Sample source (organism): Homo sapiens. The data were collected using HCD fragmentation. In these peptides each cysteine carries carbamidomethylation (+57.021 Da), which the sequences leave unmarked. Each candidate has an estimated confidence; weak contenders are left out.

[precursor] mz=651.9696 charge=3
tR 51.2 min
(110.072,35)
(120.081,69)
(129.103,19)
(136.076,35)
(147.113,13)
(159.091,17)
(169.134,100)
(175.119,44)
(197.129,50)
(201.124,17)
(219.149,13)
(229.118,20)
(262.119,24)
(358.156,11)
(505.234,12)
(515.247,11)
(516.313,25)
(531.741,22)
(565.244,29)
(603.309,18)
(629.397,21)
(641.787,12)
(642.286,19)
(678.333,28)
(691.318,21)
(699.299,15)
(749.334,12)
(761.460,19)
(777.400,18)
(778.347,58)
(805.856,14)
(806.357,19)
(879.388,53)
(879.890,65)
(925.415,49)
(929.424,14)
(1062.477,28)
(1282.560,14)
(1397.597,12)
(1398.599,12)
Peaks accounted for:
175.12  y1
505.23  y4
691.32  y5
778.35  y6
925.42  y7
1062.48  y8
531.74  y8++
1282.56  y10
641.79  y10++
1397.60  y11
699.30  y11++
805.86  y13++
879.39  y14++
197.13  b2
515.25  b9++
169.13  a2
262.12  internal FN
110.07  Imm-H
120.08  Imm-F
136.08  Imm-Y
159.09  Imm-W
642.29  y10++ 13C
806.36  y13++ 13C
879.89  y14++ 13C
1398.60  y11 13C
Possible sequences:
#1 PVFNVDGYHFSWTNDR [99%]
PTMs: none | Elemental formula: C90H120N24O26 | Calculated mass: 1952.8806 Da | Error: +3.3 ppm | Taxon: Homo sapiens | Order not shown by the fragments: P1-V2, N4-V5, G7-Y8, T13-D15